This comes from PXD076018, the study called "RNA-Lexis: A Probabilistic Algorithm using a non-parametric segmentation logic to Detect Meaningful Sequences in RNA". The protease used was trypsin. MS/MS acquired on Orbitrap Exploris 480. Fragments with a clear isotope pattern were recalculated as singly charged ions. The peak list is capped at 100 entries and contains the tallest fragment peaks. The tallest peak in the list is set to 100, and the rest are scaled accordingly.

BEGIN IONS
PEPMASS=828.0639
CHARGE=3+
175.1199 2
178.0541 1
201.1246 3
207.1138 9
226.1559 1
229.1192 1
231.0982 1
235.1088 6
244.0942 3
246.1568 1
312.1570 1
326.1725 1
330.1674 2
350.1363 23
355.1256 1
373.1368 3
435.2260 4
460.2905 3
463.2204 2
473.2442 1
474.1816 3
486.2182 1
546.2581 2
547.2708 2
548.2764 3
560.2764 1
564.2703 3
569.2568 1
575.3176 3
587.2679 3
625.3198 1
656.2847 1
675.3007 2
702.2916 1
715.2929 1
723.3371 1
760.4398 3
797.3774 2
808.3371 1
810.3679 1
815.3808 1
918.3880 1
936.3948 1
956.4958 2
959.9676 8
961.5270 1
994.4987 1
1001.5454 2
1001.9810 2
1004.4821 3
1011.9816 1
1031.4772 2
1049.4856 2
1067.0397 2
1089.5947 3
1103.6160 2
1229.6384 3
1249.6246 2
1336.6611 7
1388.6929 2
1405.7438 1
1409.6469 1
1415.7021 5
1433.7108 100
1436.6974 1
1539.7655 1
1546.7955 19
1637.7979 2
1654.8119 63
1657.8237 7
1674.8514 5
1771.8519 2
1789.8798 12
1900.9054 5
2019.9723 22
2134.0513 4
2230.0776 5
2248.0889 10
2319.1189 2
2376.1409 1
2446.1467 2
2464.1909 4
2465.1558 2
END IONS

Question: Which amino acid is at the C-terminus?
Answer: Arginine (R).

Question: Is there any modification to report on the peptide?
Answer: Yes. Modification list: carbamidomethylation on C12 and carbamidomethylation on K16.

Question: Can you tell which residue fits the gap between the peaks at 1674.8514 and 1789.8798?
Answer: Observed difference: 115.0284. Matching residue: aspartate (D). Residue mass: 115.0269.

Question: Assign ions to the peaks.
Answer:
y1 +R	175.12
y2 +A	246.16
y4 +TI	460.29
y5 +D	575.32
y6 +K[Carbamidomethyl]	760.44
y9 +ESL	1089.59
y10 +C[Carbamidomethyl]	1249.62
y10(2+)	625.32
y11 +S	1336.66
y12 +P	1433.71
y13 +L	1546.80
y14 +Q	1674.85
y15 +D	1789.88
y16(2+) +E	959.97
y17 +T	2019.97
y18(2+) +L	1067.04
y19 +D	2248.09
y20 +A	2319.12
b2 +YA	235.11
b3 +D	350.14
b4 +L	463.22
b5 +T	564.27
b7 +ED	808.34
b8 +Q	936.39
b9 +L	1049.49
y12-H2O	1415.70
y14-NH3	1657.82
y16-H2O	1900.91
y17-NH3(2+)	1001.98
y19-H2O	2230.08
b5-H2O	546.26
b6-H2O	675.30
b8-H2O	918.39
b9-H2O	1031.48
a2	207.11
a4	435.23
internal-SL	201.12
internal-DL	229.12
internal-TE	231.10
internal-DQ	244.09
internal-DLT-H2O	312.16
internal-DLT	330.17
internal-EDQ-H2O	355.13
internal-EDQ	373.14
internal-TEDQ	474.18
internal-EDQL	486.22

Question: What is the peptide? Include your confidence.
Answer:
- YADLTEDQLPSC[Carbamidomethyl]ESLK[Carbamidomethyl]DTIAR (prob. 85%)

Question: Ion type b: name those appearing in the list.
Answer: b2, b3, b4, b5, b7, b8 and b9.

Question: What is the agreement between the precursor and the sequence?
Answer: The expected m/z is 828.0637, making the error +0.2 ppm.